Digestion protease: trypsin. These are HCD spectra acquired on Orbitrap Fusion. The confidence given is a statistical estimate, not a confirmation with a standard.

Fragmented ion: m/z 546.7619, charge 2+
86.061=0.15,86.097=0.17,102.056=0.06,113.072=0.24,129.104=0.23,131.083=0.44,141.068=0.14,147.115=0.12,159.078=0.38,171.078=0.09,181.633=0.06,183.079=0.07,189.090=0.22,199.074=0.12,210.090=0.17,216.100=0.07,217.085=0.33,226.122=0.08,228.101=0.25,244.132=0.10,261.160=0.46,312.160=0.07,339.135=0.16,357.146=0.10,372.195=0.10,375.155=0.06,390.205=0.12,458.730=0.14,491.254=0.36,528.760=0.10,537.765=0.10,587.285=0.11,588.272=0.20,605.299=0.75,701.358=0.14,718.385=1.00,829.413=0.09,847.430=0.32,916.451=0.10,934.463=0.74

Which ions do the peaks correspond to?
147.115 → y1+
261.160 → y2+
390.205 → y3+
491.254 → y4+
605.299 → y5+
718.385 → y6+
847.430 → y7+
934.463 → y8+
159.078 → b2+
375.155 → b4+
129.104 → y1-H2O+
244.132 → y2-NH3+
372.195 → y3-H2O+
587.285 → y5-H2O+
588.272 → y5-NH3+
701.358 → y6-NH3+
829.413 → y7-H2O+
916.451 → y8-H2O+
458.730 → y8-H2O++
141.068 → b2-H2O+
228.101 → b3-H2O+
357.146 → b4-H2O+
131.083 → a2+
537.765 → precursor-H2O++
171.078 → int TS-H2O
189.090 → int TS
199.074 → int SE-H2O
216.100 → int NT
217.085 → int SE
86.097 → immonium L/I
102.056 → immonium E

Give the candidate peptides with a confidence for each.
GTSELNTENK (almost certain)

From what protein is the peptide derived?
Transcription factor VIP1 (VIP1, Q9MA75), residues 246 to 255; number of other genes with the same peptide: 3.

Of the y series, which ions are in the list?
y1, y2, y3, y4, y5, y6, y7 and y8.

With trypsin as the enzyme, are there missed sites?
No missed sites.

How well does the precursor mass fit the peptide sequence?
Calculated m/z 546.7620 implies an error of -0.2 ppm.